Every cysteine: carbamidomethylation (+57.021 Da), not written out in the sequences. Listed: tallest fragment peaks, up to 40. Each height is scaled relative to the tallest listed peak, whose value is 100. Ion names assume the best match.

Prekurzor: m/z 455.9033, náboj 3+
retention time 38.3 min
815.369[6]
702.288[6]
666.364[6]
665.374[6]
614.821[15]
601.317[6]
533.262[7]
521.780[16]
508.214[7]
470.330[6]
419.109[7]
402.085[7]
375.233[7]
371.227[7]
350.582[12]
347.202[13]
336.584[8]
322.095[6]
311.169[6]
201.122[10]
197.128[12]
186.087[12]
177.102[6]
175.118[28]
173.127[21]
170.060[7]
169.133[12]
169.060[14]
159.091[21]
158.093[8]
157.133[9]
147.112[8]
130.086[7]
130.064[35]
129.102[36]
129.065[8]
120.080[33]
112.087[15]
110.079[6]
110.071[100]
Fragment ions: 110.071 imm H; 112.087 imm R-NH3; 158.093 y1-NH3; 159.091 imm W; 175.118 y1; 375.233 y3; 521.780 y9++; 614.821 y10++
Candidate: HWAIDRPDSLR
How sure: 0.90
Other contenders: n/a
Molecular formula: C60H92N20O17 | Matched intensity: 37% | Protein: Alpha-1,4-glucan:maltose-1-phosphate maltosyltransferase (glgE, A0A0K2GI06) | Position in protein: 529-539 | Taxon: Nitrospira moscoviensis | Order not fixed by the main ion series: A3-D8, S9-L10

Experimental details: The sample derives from Nitrospira moscoviensis. Experimental condition: run type: fraction series; strain: M-1; genome: NZ_CP011801.1; material: cells; medium: NOB mineral salts medium with nitrite; setting: membrane bioreactor, steady state; extract: soluble protein fraction, high pH reversed-phase fractionated; fraction: high pH fraction 6. Protein cleavage by trypsin. Source instrument: Q Exactive.